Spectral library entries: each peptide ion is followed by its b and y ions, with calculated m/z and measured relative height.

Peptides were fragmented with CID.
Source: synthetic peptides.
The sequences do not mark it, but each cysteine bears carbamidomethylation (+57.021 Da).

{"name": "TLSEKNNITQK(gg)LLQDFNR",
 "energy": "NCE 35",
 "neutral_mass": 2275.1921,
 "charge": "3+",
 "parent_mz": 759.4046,
 "peakList": {"215.139": [20, "b(2)"], "276.132": [20, "y(4)++"], "289.162": [40, "y(2)"], "302.171": [20, "b(3)"], "340.162": [10, "y(5)++"], "394.201": [10, "b(7)++"], "396.704": [110, "y(6)++"], "431.214": [50, "b(4)"], "436.230": [110, "y(3)"], "450.743": [30, "b(8)++"], "453.246": [20, "y(7)++"], "501.267": [70, "b(9)++"], "551.257": [240, "y(4)"], "559.309": [80, "b(5)"], "565.296": [80, "b(10)++"], "574.315": [160, "y(8)++"], "638.344": [90, "y(9)++"], "673.352": [130, "b(6)"], "679.316": [490, "y(5)"], "686.365": [250, "b(11)++"], "688.868": [400, "y(10)++"], "742.907": [509, "b(12)++"], "745.410": [250, "y(11)++"], "787.394": [80, "b(7)"], "792.400": [420, "y(6)"], "799.449": [240, "b(13)++"], "802.431": [140, "y(12)++"], "859.453": [60, "y(13)++"], "863.478": [120, "b(14)++"], "900.479": [220, "b(8)"], "905.484": [190, "y(7)"], "920.992": [110, "b(15)++"], "923.500": [140, "y(14)++"], "988.021": [270, "y(15)++"], "994.526": [70, "b(16)++"], "1001.526": [140, "b(9)"], "1031.537": [999, "y(16)++"], "1051.547": [60, "b(17)++"], "1088.079": [20, "y(17)++"], "1129.585": [110, "b(10)"], "1147.622": [60, "y(8)"], "1275.680": [50, "y(9)"], "1371.723": [40, "b(11)"]}}

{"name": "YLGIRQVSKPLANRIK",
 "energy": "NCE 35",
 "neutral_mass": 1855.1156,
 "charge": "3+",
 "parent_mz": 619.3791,
 "peakList": {"277.155": [60, "b(2)"], "334.176": [30, "b(3)"], "357.735": [10, "y(6)++"], "406.261": [470, "y(7)++"], "416.298": [20, "y(3)"], "470.309": [60, "y(8)++"], "513.825": [20, "y(9)++"], "523.311": [100, "b(9)++"], "530.341": [90, "y(4)"], "563.359": [90, "y(10)++"], "571.838": [80, "b(10)++"], "601.378": [370, "y(5)"], "603.361": [50, "b(5)"], "628.380": [20, "b(11)++"], "663.898": [20, "b(12)++"], "705.439": [30, "y(12)++"], "714.462": [240, "y(6)"], "731.420": [30, "b(6)"], "761.981": [20, "y(13)++"], "790.491": [430, "y(14)++"], "798.970": [80, "b(14)++"], "811.515": [999, "y(7)"], "830.488": [210, "b(7)"], "847.033": [90, "y(15)++"], "855.512": [100, "b(15)++"], "917.520": [260, "b(8)"], "939.610": [20, "y(8)"], "1026.642": [20, "y(9)"], "1045.615": [440, "b(9)"]}}

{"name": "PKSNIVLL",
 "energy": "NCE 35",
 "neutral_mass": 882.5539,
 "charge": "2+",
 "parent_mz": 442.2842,
 "peakList": {"132.102": [60, "y(1)"], "226.155": [50, "b(2)"], "245.186": [579, "y(2)"], "313.187": [90, "b(3)"], "320.195": [40, "b(6)++"], "344.254": [100, "y(3)"], "376.737": [490, "b(7)++"], "427.230": [280, "b(4)"], "540.314": [250, "b(5)"], "639.382": [999, "b(6)"], "658.413": [20, "y(6)"], "752.466": [529, "b(7)"], "786.508": [20, "y(7)"]}}

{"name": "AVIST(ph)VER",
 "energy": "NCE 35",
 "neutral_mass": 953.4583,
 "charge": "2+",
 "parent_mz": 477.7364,
 "peakList": {"171.113": [300, "b(2)"], "175.119": [130, "y(1)"], "284.197": [180, "b(3)"], "292.626": [10, "y(4)++"], "304.162": [270, "y(2)"], "371.229": [60, "b(4)"], "392.684": [999, "y(6)++"], "403.230": [80, "y(3)"], "442.218": [90, "y(7)++"], "552.243": [50, "b(5)"], "584.244": [90, "y(4)"], "651.311": [60, "b(6)"], "671.276": [649, "y(5)"], "780.354": [90, "b(7)"], "784.360": [899, "y(6)"], "883.428": [10, "y(7)"]}}

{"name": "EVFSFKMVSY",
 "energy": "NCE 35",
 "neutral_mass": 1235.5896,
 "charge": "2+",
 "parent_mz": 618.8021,
 "peakList": {"182.081": [180, "y(1)"], "229.118": [130, "b(2)"], "269.113": [849, "y(2)"], "368.182": [60, "y(3)"], "376.187": [70, "b(3)"], "431.212": [20, "y(7)++"], "435.215": [20, "b(7)++"], "463.219": [70, "b(4)"], "499.222": [80, "y(4)"], "504.747": [410, "y(8)++"], "528.265": [310, "b(9)++"], "554.281": [30, "y(9)++"], "610.287": [999, "b(5)"], "627.317": [360, "y(5)"], "738.382": [20, "b(6)"], "774.385": [260, "y(6)"], "861.417": [310, "y(7)"], "869.423": [70, "b(7)"], "968.491": [699, "b(8)"], "1008.486": [490, "y(8)"], "1055.523": [300, "b(9)"]}}

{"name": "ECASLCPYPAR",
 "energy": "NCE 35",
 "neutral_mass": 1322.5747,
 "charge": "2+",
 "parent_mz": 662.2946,
 "peakList": {"246.156": [20, "y(2)"], "290.081": [30, "b(2)"], "343.209": [420, "y(3)"], "361.118": [30, "b(3)"], "382.181": [20, "y(6)++"], "448.150": [20, "b(4)"], "506.272": [40, "y(4)"], "517.758": [40, "y(9)++"], "561.234": [130, "b(5)"], "597.773": [20, "y(10)++"], "603.325": [999, "y(5)"], "721.264": [100, "b(6)"], "763.356": [909, "y(6)"], "818.317": [20, "b(7)"], "876.440": [130, "y(7)"], "963.472": [300, "y(8)"], "981.380": [110, "b(8)"], "1034.509": [110, "y(9)"], "1149.470": [40, "b(10)"]}}

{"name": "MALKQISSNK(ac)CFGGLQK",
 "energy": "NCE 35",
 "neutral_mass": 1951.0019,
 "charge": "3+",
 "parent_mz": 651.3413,
 "peakList": {"203.085": [40, "b(2)"], "275.171": [100, "y(2)"], "316.169": [60, "b(3)"], "325.187": [30, "y(6)++"], "343.207": [30, "b(6)++"], "386.723": [50, "b(7)++"], "388.255": [70, "y(3)"], "405.202": [140, "y(7)++"], "430.239": [30, "b(8)++"], "444.264": [60, "b(4)"], "445.277": [170, "y(4)"], "487.260": [160, "b(9)++"], "490.255": [200, "y(8)++"], "502.298": [519, "y(5)"], "547.277": [240, "y(9)++"], "572.323": [999, "b(5)"], "590.793": [440, "y(10)++"], "634.309": [649, "y(11)++"], "649.367": [10, "y(6)"], "685.407": [450, "b(6)"], "690.851": [90, "y(12)++"], "725.863": [230, "b(12)++"], "754.373": [180, "b(13)++"], "772.439": [230, "b(7)"], "782.884": [80, "b(14)++"], "809.397": [979, "y(7)"], "818.927": [200, "y(14)++"], "839.426": [110, "b(15)++"], "859.471": [120, "b(8)"], "875.469": [450, "y(15)++"], "903.456": [579, "b(16)++"], "910.988": [280, "y(16)++"], "973.514": [110, "b(9)"], "979.503": [120, "y(8)"], "1093.546": [30, "y(9)"], "1143.619": [50, "b(10)"], "1180.578": [30, "y(10)"]}}